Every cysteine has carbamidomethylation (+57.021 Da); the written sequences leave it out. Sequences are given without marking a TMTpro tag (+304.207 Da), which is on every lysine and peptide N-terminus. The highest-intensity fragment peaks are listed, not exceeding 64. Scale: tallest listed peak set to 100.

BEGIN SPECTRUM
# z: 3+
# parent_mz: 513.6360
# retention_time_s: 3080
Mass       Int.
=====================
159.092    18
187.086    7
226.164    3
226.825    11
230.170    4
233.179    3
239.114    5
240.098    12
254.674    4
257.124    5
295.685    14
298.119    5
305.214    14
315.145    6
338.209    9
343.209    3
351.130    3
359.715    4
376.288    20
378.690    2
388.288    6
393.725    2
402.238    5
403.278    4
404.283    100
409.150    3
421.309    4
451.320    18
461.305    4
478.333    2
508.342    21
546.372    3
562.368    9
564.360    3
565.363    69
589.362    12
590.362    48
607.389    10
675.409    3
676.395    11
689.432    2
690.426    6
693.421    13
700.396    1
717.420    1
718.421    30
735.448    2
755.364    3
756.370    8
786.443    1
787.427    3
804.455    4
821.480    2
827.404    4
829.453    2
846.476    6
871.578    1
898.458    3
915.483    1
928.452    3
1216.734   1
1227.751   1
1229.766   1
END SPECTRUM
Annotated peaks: y1 451.32, y1(2+) 226.16, y2 508.34, y2(2+) 254.67, y3 565.36, y4 693.42, y5 821.48, b1 404.28, b2 590.36, b3 718.42, b4 846.48, y4-H2O 675.41, y4-NH3 676.40, y5-NH3 804.46, b4-NH3 829.45, a1 376.29, a2 562.37, a3 690.43, int QQ 257.12, int WQ 315.15, imm(W) 159.09, intact tag 305.21
Best candidate: VWQQQGGK
Reliability: firm
Chemical formula: C57[13C]14H113N15[15N]4O18 | Calculated mass: 1537.8862 Da | Share of listed intensity explained: 70% | Bond coverage: 7 of 7 | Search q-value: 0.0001 | Measured neutral mass: 1537.886 Da | Order taken from the database: none

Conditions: The digest was prepared with trypsin. Instrument used: Orbitrap Fusion Lumos.